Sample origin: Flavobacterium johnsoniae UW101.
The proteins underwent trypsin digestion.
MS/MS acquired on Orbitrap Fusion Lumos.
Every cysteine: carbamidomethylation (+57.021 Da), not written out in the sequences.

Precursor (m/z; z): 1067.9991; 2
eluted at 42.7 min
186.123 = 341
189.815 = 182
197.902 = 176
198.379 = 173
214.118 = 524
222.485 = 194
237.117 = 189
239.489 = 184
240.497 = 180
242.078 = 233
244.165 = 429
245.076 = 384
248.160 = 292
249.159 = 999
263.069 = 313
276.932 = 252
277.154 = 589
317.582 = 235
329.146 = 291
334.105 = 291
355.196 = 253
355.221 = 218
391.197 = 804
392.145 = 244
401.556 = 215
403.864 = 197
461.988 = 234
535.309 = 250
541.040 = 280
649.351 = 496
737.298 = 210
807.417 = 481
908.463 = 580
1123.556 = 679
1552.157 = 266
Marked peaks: 248.160: y(2), 535.309: y(5), 649.351: y(6), 807.417: y(8), 908.463: y(9), 1123.556: y(11), 277.154: b(2), 391.197: b(3), 249.159: a(2), 186.123: internal NV-CO, 214.118: internal NV, 245.076: internal DE, 329.146: internal NVD, 392.145: internal DEF
Top candidate: YINVDEFMSQTSANTSVTK [90%]
Formula: C91H143N23O34S
Theoretical neutral mass: 2133.9888 Da
Precursor error: -2.4 ppm
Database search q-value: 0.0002
Taxon: Flavobacterium johnsoniae
Observed mass: 2133.984 Da
Stretches of unproven order: Y1-I2, V4-M8, S9-Q10, S12-A13, T15-V17, T18-K19